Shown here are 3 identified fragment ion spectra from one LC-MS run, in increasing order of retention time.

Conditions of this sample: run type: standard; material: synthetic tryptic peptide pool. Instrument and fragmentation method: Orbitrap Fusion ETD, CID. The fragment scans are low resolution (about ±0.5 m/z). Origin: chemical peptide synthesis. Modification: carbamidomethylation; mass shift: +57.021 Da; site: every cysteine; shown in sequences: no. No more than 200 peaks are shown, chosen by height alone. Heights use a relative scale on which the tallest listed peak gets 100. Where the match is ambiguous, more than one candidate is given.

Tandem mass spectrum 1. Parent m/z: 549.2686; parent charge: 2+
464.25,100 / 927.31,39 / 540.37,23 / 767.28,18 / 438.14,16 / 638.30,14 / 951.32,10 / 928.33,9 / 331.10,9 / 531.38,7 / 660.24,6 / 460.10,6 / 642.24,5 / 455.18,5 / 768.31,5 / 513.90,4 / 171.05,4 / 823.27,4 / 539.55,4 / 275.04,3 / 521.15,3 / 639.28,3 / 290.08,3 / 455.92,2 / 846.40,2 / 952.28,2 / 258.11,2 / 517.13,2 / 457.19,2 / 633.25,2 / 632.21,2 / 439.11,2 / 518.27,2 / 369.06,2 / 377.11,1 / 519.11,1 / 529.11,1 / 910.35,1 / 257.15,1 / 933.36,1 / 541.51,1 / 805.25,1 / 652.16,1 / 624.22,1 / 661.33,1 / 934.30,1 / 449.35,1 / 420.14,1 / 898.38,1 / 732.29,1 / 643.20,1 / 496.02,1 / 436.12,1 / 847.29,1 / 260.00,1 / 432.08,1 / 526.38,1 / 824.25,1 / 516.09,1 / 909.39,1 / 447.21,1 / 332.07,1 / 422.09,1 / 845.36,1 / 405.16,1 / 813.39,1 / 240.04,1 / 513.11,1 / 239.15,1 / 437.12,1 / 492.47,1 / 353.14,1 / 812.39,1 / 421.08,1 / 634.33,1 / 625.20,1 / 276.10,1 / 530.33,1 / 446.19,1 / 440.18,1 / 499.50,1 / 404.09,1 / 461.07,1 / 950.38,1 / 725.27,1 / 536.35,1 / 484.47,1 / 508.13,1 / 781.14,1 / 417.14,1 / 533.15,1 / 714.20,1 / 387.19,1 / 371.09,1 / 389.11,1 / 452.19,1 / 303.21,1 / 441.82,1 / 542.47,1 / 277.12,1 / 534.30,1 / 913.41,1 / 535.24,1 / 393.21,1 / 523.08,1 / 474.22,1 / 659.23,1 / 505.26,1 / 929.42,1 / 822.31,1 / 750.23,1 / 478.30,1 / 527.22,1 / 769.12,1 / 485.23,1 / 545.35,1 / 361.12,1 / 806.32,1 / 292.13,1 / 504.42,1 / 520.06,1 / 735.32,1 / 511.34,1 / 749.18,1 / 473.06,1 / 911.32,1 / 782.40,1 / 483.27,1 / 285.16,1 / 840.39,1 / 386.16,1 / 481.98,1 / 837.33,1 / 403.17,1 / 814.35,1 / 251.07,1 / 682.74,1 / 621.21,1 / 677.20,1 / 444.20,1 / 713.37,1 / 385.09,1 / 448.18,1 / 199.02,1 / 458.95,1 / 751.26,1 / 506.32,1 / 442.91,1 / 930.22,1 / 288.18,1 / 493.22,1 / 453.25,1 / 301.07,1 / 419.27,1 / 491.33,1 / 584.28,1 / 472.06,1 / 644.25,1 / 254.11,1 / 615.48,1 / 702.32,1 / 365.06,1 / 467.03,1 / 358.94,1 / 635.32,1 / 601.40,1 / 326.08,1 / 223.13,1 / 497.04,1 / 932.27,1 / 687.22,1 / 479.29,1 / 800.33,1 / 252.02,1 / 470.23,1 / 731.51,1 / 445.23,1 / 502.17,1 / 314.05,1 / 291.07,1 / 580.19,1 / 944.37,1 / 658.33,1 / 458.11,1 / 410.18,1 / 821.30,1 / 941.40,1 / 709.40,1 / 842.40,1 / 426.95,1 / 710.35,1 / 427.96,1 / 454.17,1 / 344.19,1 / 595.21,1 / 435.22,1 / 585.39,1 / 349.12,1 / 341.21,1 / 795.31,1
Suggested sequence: AVCESIYQK
Estimated confidence: secure
Competing matches: -
Theoretical neutral mass: 1096.5223 Da
Specificity: one end was not made by the enzyme
Explained peaks: 464.25 = y7(2+), 927.31 = y7, 540.37 = precursor-18(2+), 767.28 = y6, 438.14 = y3, 638.30 = y5, 951.32 = b8, 928.33 = y7 isotope, 331.10 = b3, 660.24 = b6, 460.10 = b4, 642.24 = b6-18, 455.18 = y7-18(2+), 768.31 = y6 isotope, 513.90 = y8(2+), 171.05 = b2, 823.27 = b7, 275.04 = y2, 639.28 = y5 isotope, 952.28 = b8 isotope, 258.11 = y2-17, 439.11 = y3 isotope, 661.33 = b6 isotope, 643.20 = b6-18 isotope, 824.25 = b7 isotope, 461.07 = b4 isotope

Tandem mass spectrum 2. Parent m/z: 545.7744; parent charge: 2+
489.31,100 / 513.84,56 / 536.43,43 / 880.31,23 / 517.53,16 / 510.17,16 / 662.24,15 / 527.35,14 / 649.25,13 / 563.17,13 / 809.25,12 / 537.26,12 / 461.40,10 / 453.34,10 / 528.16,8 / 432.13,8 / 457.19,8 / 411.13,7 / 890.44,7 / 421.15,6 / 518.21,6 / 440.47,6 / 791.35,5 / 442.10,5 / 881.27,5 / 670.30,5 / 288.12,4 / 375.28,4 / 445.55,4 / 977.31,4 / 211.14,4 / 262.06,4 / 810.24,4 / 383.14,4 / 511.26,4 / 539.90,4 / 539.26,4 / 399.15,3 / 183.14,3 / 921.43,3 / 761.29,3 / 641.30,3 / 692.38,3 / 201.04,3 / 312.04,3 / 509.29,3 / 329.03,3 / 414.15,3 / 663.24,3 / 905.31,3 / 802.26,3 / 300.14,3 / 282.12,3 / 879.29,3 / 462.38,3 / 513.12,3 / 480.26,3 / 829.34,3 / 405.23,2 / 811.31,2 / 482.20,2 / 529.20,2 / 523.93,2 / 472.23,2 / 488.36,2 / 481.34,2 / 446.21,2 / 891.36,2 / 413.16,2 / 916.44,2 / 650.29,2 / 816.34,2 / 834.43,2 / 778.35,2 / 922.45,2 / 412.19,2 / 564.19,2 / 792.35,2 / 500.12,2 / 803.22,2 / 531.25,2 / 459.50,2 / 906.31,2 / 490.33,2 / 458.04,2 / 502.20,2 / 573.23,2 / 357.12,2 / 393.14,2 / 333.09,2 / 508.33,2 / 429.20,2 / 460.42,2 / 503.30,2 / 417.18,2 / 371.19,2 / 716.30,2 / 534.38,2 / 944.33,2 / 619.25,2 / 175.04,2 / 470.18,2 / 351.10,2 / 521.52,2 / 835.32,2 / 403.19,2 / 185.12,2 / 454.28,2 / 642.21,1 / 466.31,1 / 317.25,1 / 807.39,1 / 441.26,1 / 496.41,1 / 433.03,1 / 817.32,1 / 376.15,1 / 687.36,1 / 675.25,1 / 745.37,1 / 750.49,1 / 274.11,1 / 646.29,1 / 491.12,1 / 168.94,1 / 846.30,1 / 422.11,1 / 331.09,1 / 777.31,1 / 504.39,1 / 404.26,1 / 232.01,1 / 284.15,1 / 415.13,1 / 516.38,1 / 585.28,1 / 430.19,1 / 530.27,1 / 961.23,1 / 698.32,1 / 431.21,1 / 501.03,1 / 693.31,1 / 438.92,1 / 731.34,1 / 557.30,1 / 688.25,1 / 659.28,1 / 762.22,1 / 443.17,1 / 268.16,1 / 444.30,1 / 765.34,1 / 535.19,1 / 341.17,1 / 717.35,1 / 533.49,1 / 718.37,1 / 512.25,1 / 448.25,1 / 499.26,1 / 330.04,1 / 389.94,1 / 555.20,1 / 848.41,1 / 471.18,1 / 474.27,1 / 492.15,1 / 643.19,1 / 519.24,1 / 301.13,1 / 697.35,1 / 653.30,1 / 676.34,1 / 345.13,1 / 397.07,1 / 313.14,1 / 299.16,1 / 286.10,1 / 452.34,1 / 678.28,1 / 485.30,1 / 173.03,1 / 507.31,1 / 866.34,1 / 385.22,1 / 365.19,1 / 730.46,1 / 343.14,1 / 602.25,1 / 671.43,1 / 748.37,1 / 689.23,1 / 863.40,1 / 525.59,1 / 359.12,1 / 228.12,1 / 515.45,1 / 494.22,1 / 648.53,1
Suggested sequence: LPACLDM[Oxidation]VR
Estimated confidence: secure
Competing matches: -
Theoretical neutral mass: 1089.5311 Da
Specificity: one end was not made by the enzyme
Explained peaks: 489.31 = y8(2+), 536.43 = precursor-18(2+), 880.31 = y7, 649.25 = y5, 809.25 = y6, 432.13 = y7-18(2+) or y7-17(2+), 421.15 = y3, 518.21 = y4-18, 791.35 = y6-18, 442.10 = b4, 881.27 = y7 isotope, 670.30 = b6, 977.31 = y8, 211.14 = b2, 810.24 = y6 isotope, 183.14 = a2, 414.15 = a4, 282.12 = b3, 916.44 = b8, 650.29 = y5 isotope, 792.35 = y6-18 isotope, 422.11 = y3 isotope, 443.17 = b4 isotope, 519.24 = y4-18 isotope, 671.43 = b6 isotope

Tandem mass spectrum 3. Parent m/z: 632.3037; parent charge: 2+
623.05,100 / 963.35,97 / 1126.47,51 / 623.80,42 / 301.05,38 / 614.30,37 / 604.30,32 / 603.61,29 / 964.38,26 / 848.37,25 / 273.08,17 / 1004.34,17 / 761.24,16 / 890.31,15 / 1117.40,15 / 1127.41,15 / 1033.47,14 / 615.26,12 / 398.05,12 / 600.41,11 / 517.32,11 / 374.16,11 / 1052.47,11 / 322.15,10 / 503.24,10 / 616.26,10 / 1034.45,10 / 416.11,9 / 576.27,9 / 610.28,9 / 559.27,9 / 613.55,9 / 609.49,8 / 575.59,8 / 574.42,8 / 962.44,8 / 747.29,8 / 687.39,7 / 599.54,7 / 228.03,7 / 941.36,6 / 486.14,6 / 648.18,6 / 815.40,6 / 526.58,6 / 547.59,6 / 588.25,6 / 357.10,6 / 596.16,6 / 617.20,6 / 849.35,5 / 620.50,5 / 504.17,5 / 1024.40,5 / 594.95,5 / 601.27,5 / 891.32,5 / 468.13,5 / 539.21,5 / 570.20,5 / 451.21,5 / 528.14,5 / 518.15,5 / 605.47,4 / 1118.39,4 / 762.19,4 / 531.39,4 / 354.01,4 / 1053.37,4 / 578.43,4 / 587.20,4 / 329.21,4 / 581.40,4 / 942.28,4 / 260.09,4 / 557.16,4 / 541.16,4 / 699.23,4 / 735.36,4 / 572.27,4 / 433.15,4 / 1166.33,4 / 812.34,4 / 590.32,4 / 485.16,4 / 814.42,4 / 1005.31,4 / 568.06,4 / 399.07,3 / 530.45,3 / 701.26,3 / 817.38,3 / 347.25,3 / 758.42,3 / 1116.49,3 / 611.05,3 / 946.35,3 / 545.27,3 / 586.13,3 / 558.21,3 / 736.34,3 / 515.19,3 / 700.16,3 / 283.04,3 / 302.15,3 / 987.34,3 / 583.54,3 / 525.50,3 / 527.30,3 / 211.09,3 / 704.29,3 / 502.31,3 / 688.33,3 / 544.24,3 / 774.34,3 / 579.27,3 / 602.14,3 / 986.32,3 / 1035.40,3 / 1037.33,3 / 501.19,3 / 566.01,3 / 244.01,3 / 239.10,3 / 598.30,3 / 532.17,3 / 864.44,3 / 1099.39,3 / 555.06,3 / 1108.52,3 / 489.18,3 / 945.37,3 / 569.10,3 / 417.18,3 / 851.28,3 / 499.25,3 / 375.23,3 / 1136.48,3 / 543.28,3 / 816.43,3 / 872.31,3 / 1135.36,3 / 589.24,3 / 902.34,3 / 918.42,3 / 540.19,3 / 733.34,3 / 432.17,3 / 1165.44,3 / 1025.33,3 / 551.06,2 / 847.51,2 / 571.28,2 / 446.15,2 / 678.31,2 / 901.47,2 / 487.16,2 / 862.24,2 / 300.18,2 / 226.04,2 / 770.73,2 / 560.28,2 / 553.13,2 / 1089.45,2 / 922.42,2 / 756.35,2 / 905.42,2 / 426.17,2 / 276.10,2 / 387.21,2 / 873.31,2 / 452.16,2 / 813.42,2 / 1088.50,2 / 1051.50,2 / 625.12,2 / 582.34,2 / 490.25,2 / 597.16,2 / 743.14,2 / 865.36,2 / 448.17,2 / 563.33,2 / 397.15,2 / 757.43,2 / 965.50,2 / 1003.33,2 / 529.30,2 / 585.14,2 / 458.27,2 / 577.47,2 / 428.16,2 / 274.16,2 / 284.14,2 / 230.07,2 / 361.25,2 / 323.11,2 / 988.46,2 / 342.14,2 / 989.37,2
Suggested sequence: HYDTMIENLK
Estimated confidence: secure
Competing matches: -
Theoretical neutral mass: 1262.5965 Da
Specificity: one end was not made by the enzyme
Explained peaks: 623.05 = precursor-18(2+), 963.35 = y8, 1126.47 = y9, 301.05 = b2, 964.38 = y8 isotope, 848.37 = y7, 273.08 = a2, 1004.34 = b8, 761.24 = b6, 890.31 = b7, 1117.40 = b9, 1127.41 = y9 isotope, 398.05 = b3-18, 517.32 = b4, 374.16 = y3, 503.24 = y4, 616.26 = y5, 416.11 = b3, 559.27 = b9(2+), 747.29 = y6, 648.18 = b5, 849.35 = y7 isotope, 891.32 = b7 isotope, 518.15 = b4 isotope, 1118.39 = b9 isotope, 762.19 = b6 isotope, 260.09 = y2, 1005.31 = b8 isotope, 399.07 = b3-18 isotope, 283.04 = b2-18, 987.34 = b8-17, 986.32 = b8-18, 598.30 = y5-18, 1099.39 = b9-18, 489.18 = a4, 417.18 = b3 isotope, 375.23 = y3 isotope, 872.31 = b7-18, 988.46 = b8-17 isotope